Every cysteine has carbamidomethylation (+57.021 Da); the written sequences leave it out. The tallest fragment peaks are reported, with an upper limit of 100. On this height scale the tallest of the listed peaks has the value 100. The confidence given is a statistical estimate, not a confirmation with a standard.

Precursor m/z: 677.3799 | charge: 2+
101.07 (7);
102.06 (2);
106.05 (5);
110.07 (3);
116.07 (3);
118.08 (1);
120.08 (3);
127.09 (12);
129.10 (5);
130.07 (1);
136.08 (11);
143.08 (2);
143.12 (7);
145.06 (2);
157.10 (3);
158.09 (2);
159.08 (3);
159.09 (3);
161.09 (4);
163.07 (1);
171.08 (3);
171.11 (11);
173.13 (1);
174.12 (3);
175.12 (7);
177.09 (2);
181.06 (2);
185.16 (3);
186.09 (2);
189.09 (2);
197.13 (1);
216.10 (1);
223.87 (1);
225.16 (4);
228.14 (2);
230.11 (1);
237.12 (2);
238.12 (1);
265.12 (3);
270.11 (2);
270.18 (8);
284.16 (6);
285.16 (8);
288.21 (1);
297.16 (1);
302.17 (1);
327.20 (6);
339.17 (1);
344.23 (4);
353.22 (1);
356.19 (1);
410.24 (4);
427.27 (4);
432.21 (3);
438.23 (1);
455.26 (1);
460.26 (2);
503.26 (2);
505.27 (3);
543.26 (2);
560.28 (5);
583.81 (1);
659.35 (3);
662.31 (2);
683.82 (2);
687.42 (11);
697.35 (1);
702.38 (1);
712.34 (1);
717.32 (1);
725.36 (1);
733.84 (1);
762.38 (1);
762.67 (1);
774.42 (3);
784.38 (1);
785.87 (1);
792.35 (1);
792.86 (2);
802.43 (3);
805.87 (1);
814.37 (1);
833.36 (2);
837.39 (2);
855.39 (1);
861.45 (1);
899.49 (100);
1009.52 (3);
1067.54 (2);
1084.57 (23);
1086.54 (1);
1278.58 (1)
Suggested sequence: GLVGQPDGTQLLR
How sure: 0.99
Other contenders: none
PTMs: none
Calculated monoisotopic mass: 1352.7412 Da
Precursor mass error: +3.0 ppm
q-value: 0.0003
Protein: Porphobilinogen deaminase (hemC, Q60169)
Position in protein: 261-273
Assignments: 175.12 (y1) | 288.21 (y2) | 687.42 (y6) | 899.49 (y8) | 1084.57 (y10) | 171.11 (b2) | 270.18 (b3) | 327.20 (b4) | 455.26 (b5) | 158.09 (y1-17) | 505.27 (y9-18(2+)) | 1067.54 (y10-17) | 583.81 (y11-17(2+)) | 438.23 (b5-17) | 143.12 (a2) | 427.27 (a5) | 129.10 (int(VG-28)) | 157.10 (int(VG)) | 159.08 (int(GT)) | 186.09 (int(GQ)) | 230.11 (int(TQ)) | 270.11 (int(PDG)) | 285.16 (int(VGQ)) | 101.07 (imm(Q))

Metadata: The sample was taken from Pseudomonas aeruginosa BWHPSA046. The sample: strain: PAO1; material: total cell lysate; extract: streptavidin enrichment of desthiobiotin-clicked proteins. Protease: trypsin. MS instrument: Q Exactive Plus. Multiply charged fragments may be listed at their singly charged m/z, since the data were charge-deconvoluted.